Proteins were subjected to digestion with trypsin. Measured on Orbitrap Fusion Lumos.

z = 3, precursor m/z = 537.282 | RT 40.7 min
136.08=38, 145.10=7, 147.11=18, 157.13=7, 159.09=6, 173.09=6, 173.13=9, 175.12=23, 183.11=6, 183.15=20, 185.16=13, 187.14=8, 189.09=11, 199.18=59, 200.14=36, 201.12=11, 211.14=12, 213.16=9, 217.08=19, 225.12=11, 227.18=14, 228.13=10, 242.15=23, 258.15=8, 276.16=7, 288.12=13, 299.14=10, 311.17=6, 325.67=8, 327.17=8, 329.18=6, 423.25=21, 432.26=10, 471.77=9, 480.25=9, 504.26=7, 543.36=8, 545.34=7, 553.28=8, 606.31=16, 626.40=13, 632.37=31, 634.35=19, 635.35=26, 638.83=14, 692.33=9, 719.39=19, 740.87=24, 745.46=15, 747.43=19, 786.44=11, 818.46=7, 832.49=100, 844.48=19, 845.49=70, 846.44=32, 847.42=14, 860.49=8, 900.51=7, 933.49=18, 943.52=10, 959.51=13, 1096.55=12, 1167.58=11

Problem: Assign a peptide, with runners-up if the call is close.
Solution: {"LISEAYDVLSDKEK": "very strong"}

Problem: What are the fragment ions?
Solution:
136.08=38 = imm. Y, 145.10=7 = ?, 147.11=18 = y1, 157.13=7 = ?, 159.09=6 = ?, 173.09=6 = ?, 173.13=9 = ?, 175.12=23 = ?, 183.11=6 = ?, 183.15=20 = ?, 185.16=13 = ?, 187.14=8 = ?, 189.09=11 = ?, 199.18=59 = a2, 200.14=36 = ?, 201.12=11 = ?, 211.14=12 = ?, 213.16=9 = ?, 217.08=19 = ?, 225.12=11 = ?, 227.18=14 = b2, 228.13=10 = ?, 242.15=23 = ?, 258.15=8 = y2-H2O, 276.16=7 = y2, 288.12=13 = int. SEA, 299.14=10 = ?, 311.17=6 = ?, 325.67=8 = ?, 327.17=8 = ?, 329.18=6 = ?, 423.25=21 = ?, 432.26=10 = ?, 471.77=9 = ?, 480.25=9 = ?, 504.26=7 = ?, 543.36=8 = ?, 545.34=7 = ?, 553.28=8 = ?, 606.31=16 = y5, 626.40=13 = ?, 632.37=31 = ?, 634.35=19 = ?, 635.35=26 = ?, 638.83=14 = ?, 692.33=9 = y12 2+, 719.39=19 = y6, 740.87=24 = ?, 745.46=15 = ?, 747.43=19 = ?, 786.44=11 = ?, 818.46=7 = y7, 832.49=100 = ?, 844.48=19 = ?, 845.49=70 = ?, 846.44=32 = ?, 847.42=14 = ?, 860.49=8 = ?, 900.51=7 = ?, 933.49=18 = y8, 943.52=10 = ?, 959.51=13 = ?, 1096.55=12 = y9, 1167.58=11 = y10

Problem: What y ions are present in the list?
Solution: y1, y2, y5, y6, y7, y8, y9, y10 and y12.